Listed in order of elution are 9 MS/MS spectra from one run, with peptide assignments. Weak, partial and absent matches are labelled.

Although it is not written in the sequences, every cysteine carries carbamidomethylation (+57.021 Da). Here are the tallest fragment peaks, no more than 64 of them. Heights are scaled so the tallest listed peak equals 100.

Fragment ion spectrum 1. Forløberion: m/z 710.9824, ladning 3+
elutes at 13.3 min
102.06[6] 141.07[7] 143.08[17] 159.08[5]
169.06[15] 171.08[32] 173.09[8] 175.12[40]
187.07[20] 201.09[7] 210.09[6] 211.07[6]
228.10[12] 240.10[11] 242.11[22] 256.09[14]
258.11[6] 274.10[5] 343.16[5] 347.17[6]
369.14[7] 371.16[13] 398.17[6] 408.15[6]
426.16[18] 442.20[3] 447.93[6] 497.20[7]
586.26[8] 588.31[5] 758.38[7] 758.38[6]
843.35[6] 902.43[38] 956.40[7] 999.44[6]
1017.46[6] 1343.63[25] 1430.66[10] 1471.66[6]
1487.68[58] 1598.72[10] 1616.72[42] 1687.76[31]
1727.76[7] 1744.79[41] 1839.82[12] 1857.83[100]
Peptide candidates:
* EGSP(ox)GAEGSP(ox)GRDGSP(ox)GP(ox)KGDR (75%)
* none of these (25%)
Assignments:
175.12: y1
347.17: y3
588.31: y5
758.38: y7
902.43: y9
1017.46: y10
1343.63: y13
1430.66: y14
1487.68: y15
1616.72: y16
1687.76: y17
1744.79: y18
1857.83: y19
187.07: b2
274.10: b3
999.44: y10-H2O
1598.72: y16-H2O
1727.76: y18-NH3
1839.82: y19-H2O
169.06: b2-H2O
256.09: b3-H2O
369.14: b4-H2O
426.16: b5-H2O
497.20: b6-H2O
102.06: a1
159.08: a2
143.08: internal P(ox)G-CO
171.08: internal P(ox)G
173.09: internal SP(ox)-CO
201.09: internal SP(ox)
240.10: internal GSP(ox)-H2O
242.11: internal P(ox)GA
258.11: internal GSP(ox)
371.16: internal P(ox)GAE
442.20: internal P(ox)GRD
586.26: internal P(ox)GRDGS

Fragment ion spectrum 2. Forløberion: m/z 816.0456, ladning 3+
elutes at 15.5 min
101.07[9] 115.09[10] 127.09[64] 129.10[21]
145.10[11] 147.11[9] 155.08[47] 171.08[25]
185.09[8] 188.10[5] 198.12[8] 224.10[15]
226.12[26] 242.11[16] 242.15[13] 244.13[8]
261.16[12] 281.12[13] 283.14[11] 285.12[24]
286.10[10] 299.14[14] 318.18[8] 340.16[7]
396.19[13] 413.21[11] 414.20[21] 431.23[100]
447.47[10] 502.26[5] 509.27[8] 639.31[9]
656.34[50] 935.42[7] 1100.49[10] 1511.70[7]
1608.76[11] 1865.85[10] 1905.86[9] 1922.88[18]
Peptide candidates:
* GPSGPQGP(ox)SGPP(ox)GP(ox)KGNSGEPGAP(ox)GNK (55%)
* GPSGPQGPSGP(ox)P(ox)GP(ox)KGNSGEPGAP(ox)GNK (10%)
* GPSGP(ox)QGPSGPP(ox)GP(ox)KGNSGEPGAP(ox)GNK (5%)
* none of these (30%)
Localization is not certain.
Assignments under the best match:
147.11: y1
261.16: y2
318.18: y3
431.23: y4
502.26: y5
656.34: y7
1100.49: y12
1511.70: y16
1608.76: y17
1865.85: y20
1922.88: y21
155.08: b2
242.11: b3
299.14: b4
396.19: b5
935.42: b11
129.10: y1-H2O
244.13: y2-NH3
413.21: y4-H2O
414.20: y4-NH3
639.31: y7-NH3
1905.86: y21-NH3
224.10: b3-H2O
281.12: b4-H2O
127.09: a2
171.08: internal GP(ox)
185.09: internal PS
198.12: internal PQ-CO
226.12: internal PQ
242.15: internal P(ox)K
283.14: internal GPQ
285.12: internal P(ox)GN
340.16: internal GPQG
509.27: internal PP(ox)GP(ox)K
101.07: imm. Q

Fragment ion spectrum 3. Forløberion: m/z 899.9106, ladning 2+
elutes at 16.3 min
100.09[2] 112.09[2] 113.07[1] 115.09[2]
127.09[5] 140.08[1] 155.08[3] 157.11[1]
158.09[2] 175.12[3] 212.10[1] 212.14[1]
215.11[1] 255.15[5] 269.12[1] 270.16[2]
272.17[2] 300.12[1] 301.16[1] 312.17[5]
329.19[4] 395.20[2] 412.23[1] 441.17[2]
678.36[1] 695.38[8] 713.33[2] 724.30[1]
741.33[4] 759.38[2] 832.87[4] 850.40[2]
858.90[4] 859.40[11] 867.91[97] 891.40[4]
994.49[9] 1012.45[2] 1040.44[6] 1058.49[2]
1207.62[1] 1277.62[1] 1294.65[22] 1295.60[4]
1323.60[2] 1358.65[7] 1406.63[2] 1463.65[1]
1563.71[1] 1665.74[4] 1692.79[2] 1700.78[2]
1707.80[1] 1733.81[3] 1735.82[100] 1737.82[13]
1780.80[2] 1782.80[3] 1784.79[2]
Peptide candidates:
* GPNGDSGRP(ox)GEP(ox)GLM(ox)GPR (70%)
* none of these (30%)
Assignments:
175.12: y1
272.17: y2
329.19: y3
759.38: y7
1058.49: y10
1358.65: y13
155.08: b2
269.12: b3
441.17: b5
741.33: b8
1040.44: b11
1323.60: b14
157.11: y1-H2O
158.09: y1-NH3
255.15: y2-NH3
312.17: y3-NH3
412.23: y4-CH4SO
695.38: y7-CH4SO
994.49: y10-CH4SO
1207.62: y12-CH4SO
1294.65: y13-CH4SO
724.30: b8-NH3
1406.63: b15-CH4SO
1463.65: b16-CH4SO
127.09: a2
713.33: a8
1012.45: a11
1295.60: a14
867.91: precursor-CH4SO^2
891.40: precursor-NH3^2
112.09: imm. R-NH3

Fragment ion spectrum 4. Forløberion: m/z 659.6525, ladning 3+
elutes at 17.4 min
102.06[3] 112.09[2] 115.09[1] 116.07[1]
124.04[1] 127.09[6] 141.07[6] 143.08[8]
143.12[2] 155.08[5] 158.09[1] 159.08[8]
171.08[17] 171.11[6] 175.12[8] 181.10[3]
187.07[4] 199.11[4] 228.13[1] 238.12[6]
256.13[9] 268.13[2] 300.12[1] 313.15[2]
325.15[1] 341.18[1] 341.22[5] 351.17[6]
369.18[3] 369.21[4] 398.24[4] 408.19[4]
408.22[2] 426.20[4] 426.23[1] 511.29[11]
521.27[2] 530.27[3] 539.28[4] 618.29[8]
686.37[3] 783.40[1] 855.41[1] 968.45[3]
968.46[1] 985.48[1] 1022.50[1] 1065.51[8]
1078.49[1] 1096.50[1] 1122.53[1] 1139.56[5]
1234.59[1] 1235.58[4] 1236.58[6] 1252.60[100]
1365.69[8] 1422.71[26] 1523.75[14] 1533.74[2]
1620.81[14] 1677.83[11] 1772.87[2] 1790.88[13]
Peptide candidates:
* GEP(ox)GPTGLP(ox)GPP(ox)GERGGP(ox)GAR (75%)
* none of these (25%)
Assignments:
175.12: y1
530.27: y6
686.37: y7
985.48: y10
1139.56: y12
1252.60: y13
1365.69: y14
1422.71: y15
1523.75: y16
1620.81: y17
1677.83: y18
1790.88: y19
187.07: b2
300.12: b3
158.09: y1-NH3
855.41: y9-NH3
968.46: y10-NH3
1065.51: y11-NH3
1122.53: y12-NH3
1234.59: y13-H2O
1235.58: y13-NH3
618.29: y13-NH3^2
1772.87: y19-H2O
159.08: a2
127.09: internal GP-CO
143.08: internal P(ox)G-CO
143.12: internal GL-CO
155.08: internal GP
171.08: internal P(ox)G
171.11: internal GL
181.10: internal PT-H2O
199.11: internal PT
238.12: internal GPT-H2O
256.13: internal GPT
268.13: internal P(ox)GP
313.15: internal GPTG
325.15: internal GPP(ox)G
341.18: internal GLP(ox)G
369.18: internal P(ox)GPT
369.21: internal PTGL
426.20: internal P(ox)GPTG
539.28: internal P(ox)GPTGL
102.06: imm. E
112.09: imm. R-NH3

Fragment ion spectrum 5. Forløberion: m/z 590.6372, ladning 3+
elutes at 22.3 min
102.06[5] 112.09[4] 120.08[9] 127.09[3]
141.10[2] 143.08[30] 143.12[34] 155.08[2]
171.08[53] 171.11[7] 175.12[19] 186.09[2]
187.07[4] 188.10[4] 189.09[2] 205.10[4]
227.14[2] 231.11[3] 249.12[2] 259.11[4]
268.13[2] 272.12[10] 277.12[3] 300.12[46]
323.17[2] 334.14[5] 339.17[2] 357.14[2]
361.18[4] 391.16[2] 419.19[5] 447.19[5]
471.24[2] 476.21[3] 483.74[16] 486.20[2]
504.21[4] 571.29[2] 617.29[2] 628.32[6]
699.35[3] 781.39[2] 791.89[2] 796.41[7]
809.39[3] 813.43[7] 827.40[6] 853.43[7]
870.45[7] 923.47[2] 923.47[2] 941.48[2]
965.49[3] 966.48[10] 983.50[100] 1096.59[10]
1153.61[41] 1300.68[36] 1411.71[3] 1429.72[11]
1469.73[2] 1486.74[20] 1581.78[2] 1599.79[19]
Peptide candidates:
* GLP(ox)GEFGLP(ox)GPAGARGER (75%)
* none of these (25%)
Assignments:
175.12: y1
361.18: y3
323.17: y6^2
813.43: y8
870.45: y9
983.50: y10
1096.59: y11
1153.61: y12
1300.68: y13
1429.72: y14
1486.74: y15
1599.79: y16
171.11: b2
617.29: b6
571.29: y5-NH3
628.32: y6-NH3
699.35: y7-NH3
796.41: y8-NH3
853.43: y9-NH3
965.49: y10-H2O
966.48: y10-NH3
483.74: y10-NH3^2
1411.71: y14-H2O
1581.78: y16-H2O
791.89: y16-NH3^2
143.12: a2
127.09: internal GP-CO
143.08: internal P(ox)G-CO
155.08: internal GP
171.08: internal P(ox)G
187.07: internal GE
205.10: internal FG
227.14: internal LP(ox)
249.12: internal EF-CO
259.11: internal EF-H2O
268.13: internal P(ox)GP
277.12: internal EF
300.12: internal P(ox)GE
334.14: internal GEF
339.17: internal P(ox)GPA
391.16: internal GEFG
447.19: internal P(ox)GEF
504.21: internal P(ox)GEFG
102.06: imm. E
112.09: imm. R-NH3
120.08: imm. F

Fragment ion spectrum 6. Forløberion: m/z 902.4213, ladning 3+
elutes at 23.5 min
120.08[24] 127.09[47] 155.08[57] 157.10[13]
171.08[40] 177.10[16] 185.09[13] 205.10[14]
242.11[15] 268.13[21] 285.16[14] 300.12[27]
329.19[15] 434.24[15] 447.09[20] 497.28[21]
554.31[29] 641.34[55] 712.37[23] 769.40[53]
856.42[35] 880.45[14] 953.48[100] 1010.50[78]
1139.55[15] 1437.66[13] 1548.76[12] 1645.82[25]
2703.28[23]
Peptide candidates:
* GFSGLQGPP(ox)GPP(ox)GSP(ox)GEQGPSGASGPAGPR (30%)
* none of these (70%)
Assignments:
329.19: y3
497.28: y5
554.31: y6
641.34: y7
712.37: y8
769.40: y9
856.42: y10
953.48: y11
1010.50: y12
1437.66: y16
205.10: b2
177.10: a2
127.09: internal GP-CO
155.08: internal GP
157.10: internal PS-CO
171.08: internal P(ox)G
185.09: internal PS
242.11: internal GPS
268.13: internal GPP(ox)
300.12: internal P(ox)GE
120.08: imm. F

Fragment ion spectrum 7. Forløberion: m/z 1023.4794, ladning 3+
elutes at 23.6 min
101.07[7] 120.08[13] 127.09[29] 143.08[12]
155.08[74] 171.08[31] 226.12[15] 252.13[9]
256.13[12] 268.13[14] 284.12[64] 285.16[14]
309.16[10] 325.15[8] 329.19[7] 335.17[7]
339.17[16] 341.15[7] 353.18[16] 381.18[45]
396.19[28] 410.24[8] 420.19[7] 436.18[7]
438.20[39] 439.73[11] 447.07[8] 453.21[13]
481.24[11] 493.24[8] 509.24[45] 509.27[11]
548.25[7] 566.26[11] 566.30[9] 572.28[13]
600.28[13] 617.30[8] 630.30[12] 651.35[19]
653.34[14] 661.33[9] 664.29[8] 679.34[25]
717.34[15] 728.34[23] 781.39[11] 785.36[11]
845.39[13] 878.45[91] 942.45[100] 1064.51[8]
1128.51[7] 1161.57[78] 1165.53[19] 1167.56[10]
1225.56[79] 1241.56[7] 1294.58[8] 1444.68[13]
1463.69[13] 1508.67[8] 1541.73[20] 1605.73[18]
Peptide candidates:
* GLP(ox)GPP(ox)GAP(ox)GPQGFQGPPGEPGEPGASGP(ox)MGPR (30%)
* none of these (70%)
Assignments:
329.19: y3
630.30: y6
717.34: y7
845.39: y9
942.45: y10
1128.51: y12
1225.56: y13
1605.73: y17
679.34: b8
1463.69: b16
661.33: b8-H2O
651.35: a8
226.12: internal PGA
252.13: internal GPP
268.13: internal P(ox)GP
284.12: internal PGE
309.16: internal GPPG
325.15: internal GPP(ox)G
339.17: internal PP(ox)GA
341.15: internal GEPG
381.18: internal P(ox)GPP(ox)
396.19: internal P(ox)GPQ
438.20: internal P(ox)GPP(ox)G
453.21: internal P(ox)GPQG
509.24: internal P(ox)GPP(ox)GA
600.28: internal P(ox)GPQGF
101.07: imm. Q
120.08: imm. F

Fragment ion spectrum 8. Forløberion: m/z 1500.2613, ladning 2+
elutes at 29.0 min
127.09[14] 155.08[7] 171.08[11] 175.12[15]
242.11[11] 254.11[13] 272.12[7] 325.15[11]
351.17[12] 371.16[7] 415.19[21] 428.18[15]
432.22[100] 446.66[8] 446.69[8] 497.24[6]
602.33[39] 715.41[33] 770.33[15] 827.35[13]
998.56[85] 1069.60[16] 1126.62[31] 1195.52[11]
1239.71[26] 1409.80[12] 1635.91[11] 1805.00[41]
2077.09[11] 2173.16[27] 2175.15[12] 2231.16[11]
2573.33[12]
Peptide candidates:
* GPSGEP(ox)GTAGPP(ox)GTP(ox)GPQGLLGAP(ox)GILGLP(ox)GSR (35%)
* none of these (65%)
Assignments:
175.12: y1
432.22: y4
602.33: y6
715.41: y7
998.56: y10
1069.60: y11
1126.62: y12
1239.71: y13
1409.80: y15
1805.00: y19
2173.16: y23
155.08: b2
242.11: b3
428.18: b5
770.33: b9
827.35: b10
1195.52: b14
415.19: y4-NH3
127.09: a2
171.08: internal P(ox)G
254.11: internal P(ox)GT-H2O
272.12: internal P(ox)GT
325.15: internal GPP(ox)G
371.16: internal PSGE
497.24: internal P(ox)GTAGP

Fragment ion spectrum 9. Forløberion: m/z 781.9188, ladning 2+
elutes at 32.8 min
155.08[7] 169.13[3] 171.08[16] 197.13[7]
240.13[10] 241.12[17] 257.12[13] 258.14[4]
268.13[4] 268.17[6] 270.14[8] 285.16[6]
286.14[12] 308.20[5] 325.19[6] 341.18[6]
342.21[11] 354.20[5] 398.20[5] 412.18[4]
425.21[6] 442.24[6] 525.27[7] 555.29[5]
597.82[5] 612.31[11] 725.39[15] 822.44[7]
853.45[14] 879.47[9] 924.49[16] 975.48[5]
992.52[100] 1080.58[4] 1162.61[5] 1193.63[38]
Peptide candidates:
* GAAGLP(ox)GVAGAP(ox)GLP(ox)GPR (35%)
* none of these (65%)
Assignments:
442.24: y4
725.39: y7
853.45: y9
924.49: y10
1080.58: y12
1193.63: y13
257.12: b4
425.21: y4-NH3
268.13: internal P(ox)GP
270.14: internal P(ox)GV
285.16: internal GVAG
341.18: internal GLP(ox)G
398.20: internal P(ox)GVAG

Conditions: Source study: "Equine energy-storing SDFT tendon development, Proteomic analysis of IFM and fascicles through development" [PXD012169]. The sample comes from Equus caballus. Sample conditions: material: superficial digital flexor tendon fascicles. Enzyme: trypsin. Mass spectrometer used: Q Exactive.